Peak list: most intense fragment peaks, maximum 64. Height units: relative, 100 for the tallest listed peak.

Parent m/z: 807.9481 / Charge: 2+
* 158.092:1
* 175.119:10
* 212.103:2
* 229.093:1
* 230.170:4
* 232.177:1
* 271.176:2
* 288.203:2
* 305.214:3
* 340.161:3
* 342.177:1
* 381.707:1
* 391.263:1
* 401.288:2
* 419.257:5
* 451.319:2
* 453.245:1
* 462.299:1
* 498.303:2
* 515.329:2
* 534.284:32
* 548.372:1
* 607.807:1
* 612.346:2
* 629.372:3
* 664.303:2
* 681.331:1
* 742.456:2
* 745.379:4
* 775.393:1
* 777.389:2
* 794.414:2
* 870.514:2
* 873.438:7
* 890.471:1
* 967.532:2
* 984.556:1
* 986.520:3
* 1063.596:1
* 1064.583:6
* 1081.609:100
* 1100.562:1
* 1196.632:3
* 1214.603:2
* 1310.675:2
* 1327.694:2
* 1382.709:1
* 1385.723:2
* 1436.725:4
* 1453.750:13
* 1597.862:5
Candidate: (tmtpro)-NDPNQLNNLIR
Confidence in the match: very high
Other candidates: nothing close
Modifications: a TMTpro tag on the N-terminus; Molecular formula: C62[13C]7H116N20[15N]2O22; Matched intensity: 82%; Backbone bonds with an ion: 10 of 10; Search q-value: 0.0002
Fragment matches:
175.119 y1
288.203 y2
401.288 y3
515.329 y4
629.372 y5
742.456 y6
870.514 y7
984.556 y8
1081.609 y9
1196.632 y10
419.257 b1
534.284 b2
745.379 b4
873.438 b5
986.520 b6
1100.562 b7
1214.603 b8
1327.694 b9
158.092 y1-NH3
271.176 y2-NH3
498.303 y4-NH3
612.346 y5-NH3
967.532 y8-NH3
1064.583 y9-NH3
1310.675 b9-NH3
391.263 a1
212.103 internal PN
229.093 internal NN
340.161 internal PNQ
342.177 internal LNN
453.245 internal PNQL
681.331 internal PNQLNN
305.214 tag ion

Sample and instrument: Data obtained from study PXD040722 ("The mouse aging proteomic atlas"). Sample species: Mus musculus. Sample details: strain: C57BL/6J; genotype: wild type; mixed in run: ages 6, 15, 24 and 30 months. Proteins were proteolysed with trypsin. Source instrument: Orbitrap Fusion Lumos.